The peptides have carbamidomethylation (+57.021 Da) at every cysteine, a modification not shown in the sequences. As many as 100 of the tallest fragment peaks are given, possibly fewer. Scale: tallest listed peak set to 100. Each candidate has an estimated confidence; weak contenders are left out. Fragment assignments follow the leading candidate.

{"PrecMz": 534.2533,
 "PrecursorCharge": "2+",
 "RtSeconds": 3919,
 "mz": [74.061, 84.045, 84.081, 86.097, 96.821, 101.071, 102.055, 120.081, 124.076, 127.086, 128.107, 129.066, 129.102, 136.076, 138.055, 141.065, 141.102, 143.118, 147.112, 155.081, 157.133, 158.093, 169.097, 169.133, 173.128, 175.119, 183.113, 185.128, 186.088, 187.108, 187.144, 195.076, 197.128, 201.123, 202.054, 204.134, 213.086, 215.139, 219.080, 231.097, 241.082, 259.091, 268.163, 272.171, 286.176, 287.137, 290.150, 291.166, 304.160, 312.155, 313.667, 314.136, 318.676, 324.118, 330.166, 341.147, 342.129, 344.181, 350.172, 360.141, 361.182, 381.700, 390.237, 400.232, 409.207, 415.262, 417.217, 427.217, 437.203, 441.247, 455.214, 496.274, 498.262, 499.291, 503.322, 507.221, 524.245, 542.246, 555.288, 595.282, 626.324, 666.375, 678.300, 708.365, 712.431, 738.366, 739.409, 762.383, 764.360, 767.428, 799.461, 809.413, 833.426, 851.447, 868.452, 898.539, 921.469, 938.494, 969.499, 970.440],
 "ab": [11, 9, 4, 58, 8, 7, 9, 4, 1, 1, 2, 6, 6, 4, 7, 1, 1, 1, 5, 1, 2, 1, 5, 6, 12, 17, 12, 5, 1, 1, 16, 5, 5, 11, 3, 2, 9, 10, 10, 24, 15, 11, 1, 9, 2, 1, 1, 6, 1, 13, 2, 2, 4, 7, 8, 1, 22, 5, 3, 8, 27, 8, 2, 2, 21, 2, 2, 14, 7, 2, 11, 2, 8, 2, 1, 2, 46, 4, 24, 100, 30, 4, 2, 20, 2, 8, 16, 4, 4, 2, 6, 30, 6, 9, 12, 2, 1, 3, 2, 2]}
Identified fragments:
* 74.061 = immonium T
* 84.045 = immonium E-H2O
* 86.097 = immonium L/I
* 102.055 = a1
* 136.076 = immonium Y
* 157.133 = int IA-CO
* 158.093 = y1-NH3
* 175.119 = y1
* 185.128 = int IA
* 187.144 = int TI-CO
* 197.128 = int TI-H2O
* 215.139 = int TI
* 231.097 = a2
* 241.082 = b2-H2O
* 259.091 = b2
* 268.163 = int TIA-H2O
* 286.176 = int TIA
* 287.137 = y2-NH3
* 304.160 = y2
* 342.129 = b3-H2O
* 344.181 = int ETI
* 360.141 = b3
* 361.182 = y3
* 455.214 = b4-H2O
* 507.221 = y4-NH3
* 524.245 = y4
* 595.282 = y5
* 708.365 = y6
* 809.413 = y7
Peptide: EETIAYGER
Assignment confidence: confident
Molecular formula: C45H70N12O18 | Precursor mass error: -1.0 ppm | Explained intensity: 54% | Bonds covered: 7 of 8 | Stretches of unproven order: none

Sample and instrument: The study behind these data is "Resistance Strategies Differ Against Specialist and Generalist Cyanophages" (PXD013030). Recorded for this sample: organism: Synechococcus; treatment: cyanophage infection. Digested with trypsin. Data were collected with HCD fragmentation on Q Exactive.